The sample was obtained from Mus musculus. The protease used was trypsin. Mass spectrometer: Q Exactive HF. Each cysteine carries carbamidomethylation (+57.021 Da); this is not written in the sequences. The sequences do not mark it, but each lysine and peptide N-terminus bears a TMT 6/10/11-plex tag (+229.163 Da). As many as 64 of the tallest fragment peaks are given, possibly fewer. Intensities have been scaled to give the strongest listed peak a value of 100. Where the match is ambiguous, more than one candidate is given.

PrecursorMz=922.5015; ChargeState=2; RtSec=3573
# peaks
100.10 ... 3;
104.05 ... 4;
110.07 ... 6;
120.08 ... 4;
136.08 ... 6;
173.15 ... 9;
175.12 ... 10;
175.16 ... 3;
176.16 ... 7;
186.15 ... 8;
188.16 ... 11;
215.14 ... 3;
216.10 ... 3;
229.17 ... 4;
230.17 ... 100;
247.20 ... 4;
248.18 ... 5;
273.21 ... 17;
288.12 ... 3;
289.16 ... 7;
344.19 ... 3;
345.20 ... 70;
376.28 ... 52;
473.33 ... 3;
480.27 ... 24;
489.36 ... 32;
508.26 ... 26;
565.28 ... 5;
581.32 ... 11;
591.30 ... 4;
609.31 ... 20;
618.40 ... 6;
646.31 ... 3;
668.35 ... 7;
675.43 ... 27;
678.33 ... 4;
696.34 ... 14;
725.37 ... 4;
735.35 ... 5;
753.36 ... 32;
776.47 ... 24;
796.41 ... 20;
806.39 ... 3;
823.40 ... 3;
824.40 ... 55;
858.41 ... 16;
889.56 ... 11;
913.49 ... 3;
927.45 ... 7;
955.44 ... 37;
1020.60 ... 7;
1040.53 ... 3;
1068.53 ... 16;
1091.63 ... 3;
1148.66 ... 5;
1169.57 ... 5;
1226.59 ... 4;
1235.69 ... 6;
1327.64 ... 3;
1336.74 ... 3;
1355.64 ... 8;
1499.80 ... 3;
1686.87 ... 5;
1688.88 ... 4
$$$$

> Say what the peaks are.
{"y1": 376.28, "y2": 489.36, "y3": 618.40, "y4": 675.43, "y5": 776.47, "y6": 889.56, "y7": 1020.60, "y8": 1091.63, "y9": 1148.66, "y10": 1235.69, "y11": 1336.74, "y12": 1499.80, "b1": 345.20, "b2": 508.26, "b3": 609.31, "b4": 696.34, "b5": 753.36, "b6": 824.40, "b7": 955.44, "b8": 1068.53, "b9": 1169.57, "b10": 1226.59, "b11": 1355.64, "b3-18": 591.30, "b4-18": 678.33, "b5-18": 735.35, "b6-18": 806.39, "a2": 480.27, "a3": 581.32, "a4": 668.35, "a5": 725.37, "a6": 796.41, "a7": 927.45, "a8": 1040.53, "a11": 1327.64, "prec-18^2": 913.49, "int. LT": 215.14, "int. SGA": 216.10, "int. TGE": 288.12, "imm. M": 104.05, "imm. Y": 136.08, "intact tag": 230.17}

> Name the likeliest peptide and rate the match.
DYTSGAMLTGELK
Chance of being right: 99%
Could also be: n/a

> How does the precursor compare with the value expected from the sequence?
Calculated m/z 922.4974 implies an error of +4.4 ppm.